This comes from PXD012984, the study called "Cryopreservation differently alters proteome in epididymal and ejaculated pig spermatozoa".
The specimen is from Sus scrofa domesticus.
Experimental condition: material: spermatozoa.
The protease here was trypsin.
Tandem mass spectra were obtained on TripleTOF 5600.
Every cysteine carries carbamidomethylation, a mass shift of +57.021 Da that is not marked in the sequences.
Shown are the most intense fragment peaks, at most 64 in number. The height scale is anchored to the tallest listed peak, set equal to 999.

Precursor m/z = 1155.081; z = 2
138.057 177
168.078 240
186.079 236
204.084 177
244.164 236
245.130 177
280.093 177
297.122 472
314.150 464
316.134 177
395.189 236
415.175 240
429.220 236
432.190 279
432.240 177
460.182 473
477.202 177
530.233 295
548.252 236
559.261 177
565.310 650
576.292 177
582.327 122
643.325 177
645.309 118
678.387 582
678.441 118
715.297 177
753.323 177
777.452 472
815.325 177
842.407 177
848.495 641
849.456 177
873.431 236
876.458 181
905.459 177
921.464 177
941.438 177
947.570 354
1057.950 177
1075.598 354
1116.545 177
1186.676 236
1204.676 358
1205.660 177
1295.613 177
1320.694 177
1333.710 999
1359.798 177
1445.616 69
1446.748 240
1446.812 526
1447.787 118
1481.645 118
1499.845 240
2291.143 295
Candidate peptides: {"QGQYAPM(+15.99)AIEEQVAVIYAGVR": 0.99}
Formula: C102H161N27O32S | Share of listed intensity explained: 53% | Bonds covered: 12 of 20 | Measured neutral mass: 2308.147 Da | Order taken from the database: Q1-Q3, M7-A8, E11-Q12, Y17-R21
Peak assignments: {"168.078": "b(2)-H2O", "297.122": "b(3)-NH3", "314.150": "b(3)", "316.134": "int(APM(+15.99))", "429.220": "int(PM(+15.99)AI)", "460.182": "b(4)-NH3", "477.202": "b(4)", "530.233": "b(5)-H2O", "548.252": "b(5)", "565.310": "y(5)", "645.309": "b(6)", "678.387": "y(6)", "777.452": "y(7)", "848.495": "y(8)", "947.570": "y(9)", "1186.676": "y(11)-H2O", "1204.676": "y(11)", "1333.710": "y(12)", "1446.812": "y(13)", "1499.845": "y(14)-H2O"}